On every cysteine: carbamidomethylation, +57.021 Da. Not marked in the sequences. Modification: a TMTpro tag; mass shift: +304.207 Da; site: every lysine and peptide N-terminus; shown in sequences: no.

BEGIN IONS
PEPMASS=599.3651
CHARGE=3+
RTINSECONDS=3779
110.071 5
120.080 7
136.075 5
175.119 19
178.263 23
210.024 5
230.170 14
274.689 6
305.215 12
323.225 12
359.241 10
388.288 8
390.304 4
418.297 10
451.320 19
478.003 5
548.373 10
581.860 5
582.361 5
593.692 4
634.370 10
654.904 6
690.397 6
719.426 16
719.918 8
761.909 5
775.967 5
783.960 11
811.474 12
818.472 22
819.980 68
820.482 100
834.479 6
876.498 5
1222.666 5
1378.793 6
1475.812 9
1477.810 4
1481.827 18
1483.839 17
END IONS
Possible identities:
1) ISEIEKEIAR	99%
Modifications: only the fixed ones
Molecular formula: C67[13C]14H140N16[15N]4O24
Theoretical neutral mass: 1795.0700 Da
Bond coverage: 7 of 9
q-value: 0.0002
Source protein: Developmentally-regulated GTP-binding protein 2 (Drg2, Q9QXB9)
Precursor neutral mass: 1795.073 Da
Order not shown by the fragments: S2-E3, I4-E5
Interpreted peaks: y1 (175.119), whole tag (305.215), y3 (359.241), a1 (390.304), b1 (418.297), y7++ (581.860), y7++ 13C (582.361), precursor-NH3+++ (593.692), b3 (634.370), b6++ (654.904), b7++ (719.426), b8++ (775.967), b5 (876.498), y9 (1378.793)

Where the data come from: Sample origin: Mus musculus. Sample conditions: material: heart. enzyme=trypsin. The instrument was Orbitrap Fusion Lumos, and the fragmentation method was HCD.